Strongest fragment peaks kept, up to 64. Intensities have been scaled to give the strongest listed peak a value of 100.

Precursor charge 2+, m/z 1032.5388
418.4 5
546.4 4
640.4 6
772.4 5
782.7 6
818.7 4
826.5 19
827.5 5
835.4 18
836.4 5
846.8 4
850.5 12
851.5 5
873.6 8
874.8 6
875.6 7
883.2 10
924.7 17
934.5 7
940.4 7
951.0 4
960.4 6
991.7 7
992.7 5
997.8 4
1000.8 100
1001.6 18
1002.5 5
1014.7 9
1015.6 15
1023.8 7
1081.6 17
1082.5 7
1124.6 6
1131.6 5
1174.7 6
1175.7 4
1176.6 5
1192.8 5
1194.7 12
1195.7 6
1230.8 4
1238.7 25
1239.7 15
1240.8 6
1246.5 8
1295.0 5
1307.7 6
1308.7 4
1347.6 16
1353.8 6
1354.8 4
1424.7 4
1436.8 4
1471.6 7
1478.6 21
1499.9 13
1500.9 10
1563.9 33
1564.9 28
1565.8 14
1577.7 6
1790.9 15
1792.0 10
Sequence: SEVGKPIDGQIYM[Oxidation]LVGVDK
Posterior probability: 99%
Modifications: oxidation on M13
Formula: C91H150N22O30S
Precursor mass error: +1.0 ppm
Bonds covered: 6 of 18
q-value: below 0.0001
Measured neutral mass: 2063.063 Da
Residues the ladder does not order: S1-E2, V3-K5, P6-I7, G9-I11, Y12-V15, G16-K19
Peak labels: y4 = 418.4; y14++ = 782.7; b8 = 826.5; b8 13C = 827.5; y17++ = 924.7; y8 = 940.4; parent-H2O++ = 1023.8; b11 = 1124.6; y11 = 1238.7; y11 13C = 1239.7; y12 = 1353.8; y12 13C = 1354.8; y14 = 1563.9; y14 13C = 1564.9

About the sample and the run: Species in the dataset: Bathymodiolus thermophilus and Bathymodiolus azoricus. Recorded for this sample: material: gill tissue. Peptides were generated by digestion with trypsin. Low-resolution MS/MS; allow 0.5 m/z on fragment masses.